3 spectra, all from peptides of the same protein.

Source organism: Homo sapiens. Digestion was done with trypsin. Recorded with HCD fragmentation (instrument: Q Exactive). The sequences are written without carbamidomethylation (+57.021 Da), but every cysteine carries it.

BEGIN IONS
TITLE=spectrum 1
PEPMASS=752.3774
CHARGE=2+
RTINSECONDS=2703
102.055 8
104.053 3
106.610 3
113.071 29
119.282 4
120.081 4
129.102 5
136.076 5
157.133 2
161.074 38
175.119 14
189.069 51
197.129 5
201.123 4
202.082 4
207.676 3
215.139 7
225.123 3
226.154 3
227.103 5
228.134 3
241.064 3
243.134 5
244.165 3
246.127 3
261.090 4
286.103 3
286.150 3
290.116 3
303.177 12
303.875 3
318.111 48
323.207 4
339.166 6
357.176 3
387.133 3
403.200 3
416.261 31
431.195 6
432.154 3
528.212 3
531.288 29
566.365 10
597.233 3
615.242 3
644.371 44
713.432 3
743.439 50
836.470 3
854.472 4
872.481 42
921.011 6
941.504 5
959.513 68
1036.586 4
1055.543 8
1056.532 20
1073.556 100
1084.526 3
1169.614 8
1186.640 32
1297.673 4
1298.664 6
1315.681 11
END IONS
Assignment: GMELNSEVLDIQR [99%]
Labelled peaks: 175.119 [y1] | 303.177 [y2] | 416.261 [y3] | 531.288 [y4] | 644.371 [y5] | 743.439 [y6] | 872.481 [y7] | 959.513 [y8] | 1073.556 [y9] | 1186.640 [y10] | 1315.681 [y11] | 189.069 [b2] | 318.111 [b3] | 431.195 [b4] | 286.150 [y2-17] | 854.472 [y7-18] | 941.504 [y8-18] | 1055.543 [y9-18] | 1056.532 [y9-17] | 1169.614 [y10-17] | 1297.673 [y11-18] | 1298.664 [y11-17] | 528.212 [b5-17] | 615.242 [b6-17] | 161.074 [a2] | 290.116 [a3] | 403.200 [a4] | 202.082 [internal NS] | 215.139 [internal EL-28] | 225.123 [internal EL-18] | 228.134 [internal LN] | 243.134 [internal EL] | 261.090 [internal ME] | 339.166 [internal ELN-18] | 357.176 [internal ELN] | 102.055 [Imm-E] | 104.053 [Imm-M]

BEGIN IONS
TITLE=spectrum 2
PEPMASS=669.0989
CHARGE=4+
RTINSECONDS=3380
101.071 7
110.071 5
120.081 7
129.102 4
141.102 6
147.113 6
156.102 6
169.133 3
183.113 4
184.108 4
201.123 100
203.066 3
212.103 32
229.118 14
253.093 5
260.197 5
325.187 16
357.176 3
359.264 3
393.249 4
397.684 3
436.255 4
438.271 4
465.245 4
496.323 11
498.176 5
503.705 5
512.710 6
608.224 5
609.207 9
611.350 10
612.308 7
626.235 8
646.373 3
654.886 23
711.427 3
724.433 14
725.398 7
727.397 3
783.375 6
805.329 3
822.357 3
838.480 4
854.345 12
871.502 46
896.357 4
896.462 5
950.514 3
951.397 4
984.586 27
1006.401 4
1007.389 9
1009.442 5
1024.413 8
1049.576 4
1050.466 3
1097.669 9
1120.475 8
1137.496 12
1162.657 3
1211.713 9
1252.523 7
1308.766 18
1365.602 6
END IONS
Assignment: DIQNMHDPVSDLPNLLFLDHVLK [99%]
Labelled peaks: 147.113 [y1] | 260.197 [y2] | 359.264 [y3] | 496.323 [y4] | 611.350 [y5] | 724.433 [y6] | 871.502 [y7] | 436.255 [y7(2+)] | 984.586 [y8] | 1097.669 [y9] | 1211.713 [y10] | 1308.766 [y11] | 654.886 [y11(2+)] | 711.427 [y12(2+)] | 229.118 [b2] | 357.176 [b3] | 854.345 [b7] | 951.397 [b8] | 1050.466 [b9] | 1137.496 [b10] | 1252.523 [b11] | 1365.602 [b12] | 129.102 [y1-18] | 646.373 [y11-17(2+)] | 1120.475 [b10-17] | 201.123 [a2] | 184.108 [internal PN-28] | 203.066 [internal SD] | 212.103 [internal PN] | 253.093 [internal HD] | 325.187 [internal LPN] | 438.271 [internal LPNL] | 465.245 [internal LDHV] | 498.176 [internal NMHD] | 101.071 [Imm-Q] | 110.071 [Imm-H] | 120.081 [Imm-F]

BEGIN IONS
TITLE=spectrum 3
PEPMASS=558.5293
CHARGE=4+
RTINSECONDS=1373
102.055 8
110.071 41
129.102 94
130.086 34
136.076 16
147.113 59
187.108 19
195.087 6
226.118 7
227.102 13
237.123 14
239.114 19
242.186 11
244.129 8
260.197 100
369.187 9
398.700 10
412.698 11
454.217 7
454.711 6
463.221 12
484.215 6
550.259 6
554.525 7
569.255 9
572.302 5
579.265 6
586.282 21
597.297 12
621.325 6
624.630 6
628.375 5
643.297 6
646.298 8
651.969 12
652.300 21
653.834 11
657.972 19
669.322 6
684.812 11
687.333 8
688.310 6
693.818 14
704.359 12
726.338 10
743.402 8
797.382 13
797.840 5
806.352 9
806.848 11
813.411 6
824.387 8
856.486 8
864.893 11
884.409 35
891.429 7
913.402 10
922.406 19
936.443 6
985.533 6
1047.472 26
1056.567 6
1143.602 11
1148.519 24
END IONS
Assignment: KDVQDTHTYSAELDRPDIK [99%]
Labelled peaks: 147.113 [y1] | 260.197 [y2] | 628.375 [y5] | 743.402 [y6] | 856.486 [y7] | 985.533 [y8] | 1056.567 [y9] | 1143.602 [y10] | 572.302 [y10(2+)] | 653.834 [y11(2+)] | 704.359 [y12(2+)] | 244.129 [b2] | 586.282 [b5] | 687.333 [b6] | 824.387 [b7] | 412.698 [b7(2+)] | 463.221 [b8(2+)] | 688.310 [b12(2+)] | 657.972 [b17(3+)] | 129.102 [y1-18] | 130.086 [y1-17] | 242.186 [y2-18] | 936.443 [y16-17(2+)] | 226.118 [b2-18] | 227.102 [b2-17] | 569.255 [b5-17] | 669.322 [b6-18] | 454.217 [b8-18(2+)] | 454.711 [b8-17(2+)] | 579.265 [b10-18(2+)] | 239.114 [internal TH] | 369.187 [internal DRP] | 484.215 [internal DRPD] | 102.055 [Imm-E] | 110.071 [Imm-H] | 136.076 [Imm-Y]

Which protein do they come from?
Nebulette (NEBL, O76041).

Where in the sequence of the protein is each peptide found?
KDVQDTHTYSAELDRPDIK (165-183), DIQNMHDPVSDLPNLLFLDHVLK (272-294), GMELNSEVLDIQR (424-436).

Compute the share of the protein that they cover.
55 of 1014 amino acid residues (5%).